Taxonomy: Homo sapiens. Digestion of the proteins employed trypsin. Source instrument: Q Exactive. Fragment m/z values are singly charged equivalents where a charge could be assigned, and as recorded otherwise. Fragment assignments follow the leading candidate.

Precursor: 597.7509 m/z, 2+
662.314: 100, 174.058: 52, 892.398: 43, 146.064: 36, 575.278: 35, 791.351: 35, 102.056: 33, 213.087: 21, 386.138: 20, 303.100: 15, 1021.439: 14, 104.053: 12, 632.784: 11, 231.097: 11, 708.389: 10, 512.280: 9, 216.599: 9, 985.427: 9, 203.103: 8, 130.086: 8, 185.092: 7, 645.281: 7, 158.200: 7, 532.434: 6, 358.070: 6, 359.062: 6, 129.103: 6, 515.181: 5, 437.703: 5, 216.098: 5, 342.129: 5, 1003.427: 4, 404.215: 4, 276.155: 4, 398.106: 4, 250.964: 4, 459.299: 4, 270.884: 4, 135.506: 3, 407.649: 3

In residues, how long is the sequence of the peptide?
Length: 10 residues.

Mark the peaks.
276.155 (y2 +EK), 404.215 (y3 +Q), 575.278 (y5 +GN), 662.314 (y6 +S), 791.351 (y7 +E), 892.398 (y8 +T), 1021.439 (y9 +E), 174.058 (b1 +(ac)-M), 303.100 (b2 +E), 129.103 (y1-18), 130.086 (y1-17), 645.281 (y6-17), 437.703 (y8-18^2), 1003.427 (y9-18), 386.138 (b3-18), 515.181 (b4-18), 146.064 (a1), 203.103 (internal ET-28), 213.087 (internal ET-18), 231.097 (internal ET), 102.056 (immonium E), 104.053 (immonium M)

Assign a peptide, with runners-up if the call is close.
(ac)-METESGNQEK
Chance of being right: 99%
Could also be: none close